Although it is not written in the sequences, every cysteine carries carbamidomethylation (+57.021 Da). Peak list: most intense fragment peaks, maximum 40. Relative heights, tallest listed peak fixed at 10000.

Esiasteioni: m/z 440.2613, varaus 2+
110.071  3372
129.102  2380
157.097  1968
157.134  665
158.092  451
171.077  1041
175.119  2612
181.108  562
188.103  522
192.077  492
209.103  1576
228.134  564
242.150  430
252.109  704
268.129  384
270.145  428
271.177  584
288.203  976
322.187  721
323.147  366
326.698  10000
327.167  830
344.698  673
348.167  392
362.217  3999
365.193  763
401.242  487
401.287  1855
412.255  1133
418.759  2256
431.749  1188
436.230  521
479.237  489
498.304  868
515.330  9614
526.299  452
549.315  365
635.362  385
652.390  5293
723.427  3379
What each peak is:
y1	175.119
y2	288.203
y3	401.287
y4	515.330
b3	365.193
b4	479.237
y1-NH3	158.092
y2-NH3	271.177
y4-NH3	498.304
b3-NH3	348.167
parent-NH3++	431.749
imm(H)	110.071
Potential peptides:
  HLNNLLR 90%
PTMs: none
Explained intensity: 35%
Bonds covered: 4 of 6
Source protein: C3 and PZP-like alpha-2-macroglobulin domain-containing protein 8 (CPAMD8, Q8IZJ3)
Organism: Homo sapiens
Peptide ends: one end was not made by the enzyme
Order taken from the database: H1-N3

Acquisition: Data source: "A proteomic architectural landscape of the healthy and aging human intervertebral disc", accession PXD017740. This one is from Homo sapiens. Sample details: material: intervertebral disc; extract: 4M guanidine hydrochloride extract, tryptic peptides; fraction: high pH reversed-phase fraction 2. The proteins had been digested by trypsin. How were the spectra acquired? On Orbitrap Fusion Lumos, using HCD.